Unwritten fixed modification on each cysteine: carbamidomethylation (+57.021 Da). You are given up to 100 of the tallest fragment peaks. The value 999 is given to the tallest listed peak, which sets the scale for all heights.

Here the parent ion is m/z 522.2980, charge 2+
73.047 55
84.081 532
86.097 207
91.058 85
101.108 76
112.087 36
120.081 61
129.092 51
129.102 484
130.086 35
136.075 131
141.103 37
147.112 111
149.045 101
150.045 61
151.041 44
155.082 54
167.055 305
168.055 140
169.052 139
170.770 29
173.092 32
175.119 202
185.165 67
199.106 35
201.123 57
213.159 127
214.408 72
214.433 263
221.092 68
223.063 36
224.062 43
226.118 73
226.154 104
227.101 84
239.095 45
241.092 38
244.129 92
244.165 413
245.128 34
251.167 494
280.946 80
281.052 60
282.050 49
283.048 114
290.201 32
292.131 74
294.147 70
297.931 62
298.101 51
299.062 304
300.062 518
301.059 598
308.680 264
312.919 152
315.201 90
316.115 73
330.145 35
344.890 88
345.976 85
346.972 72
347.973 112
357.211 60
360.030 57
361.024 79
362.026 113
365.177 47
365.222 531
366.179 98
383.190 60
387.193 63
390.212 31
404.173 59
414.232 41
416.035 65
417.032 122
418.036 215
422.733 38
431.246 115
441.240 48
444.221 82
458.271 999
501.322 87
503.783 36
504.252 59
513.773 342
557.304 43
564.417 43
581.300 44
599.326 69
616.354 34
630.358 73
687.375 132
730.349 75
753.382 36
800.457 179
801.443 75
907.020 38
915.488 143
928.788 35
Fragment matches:
immonium K-NH3	84.081
immonium L/I	86.097
a(1)+	101.108
immonium F	120.081
y(1)-H2O+	129.102
y(1)-NH3+	130.086
y(1)+	147.112
b(2)-H2O+	226.118
y(2)-H2O+	226.154
b(2)-NH3+	227.101
b(2)+	244.129
y(2)+	244.165
y(3)+	315.201
b(3)+	357.211
b(4)+	414.232
y(6)+	630.358
y(7)+	687.375
y(8)+	800.457
y(9)+	915.488
Top hit: KDIGPFAAPK
Assignment confidence: 90%
Molecular formula: C49H78N12O13; Theoretical neutral mass: 1042.5811 Da; Error: +0.3 ppm; Cleavages seen: 7 of 9; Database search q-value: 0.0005; Protein: Acetyl-coenzyme A synthetase 1 (ACS1, Q01574); Neutral mass: 1042.581 Da; Order not shown by the fragments: P5-A7

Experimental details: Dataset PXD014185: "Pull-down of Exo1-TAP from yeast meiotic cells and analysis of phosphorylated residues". The material is from Saccharomyces cerevisiae. Conditions of this sample: strain: VBD2070; material: meiotic cells; genotype: ndt80 deletion, Exo1-TAP, inducible CDC5; treatment: CDC5 induction; time: 8 h 15 min in meiosis (1 h 15 min after CDC5 induction); medium: sporulation medium; extract: Exo1-TAP pull-down, excised gel band. Digestion enzyme: trypsin. The measurements used Q Exactive HF-X as the mass spectrometer and HCD for fragmentation.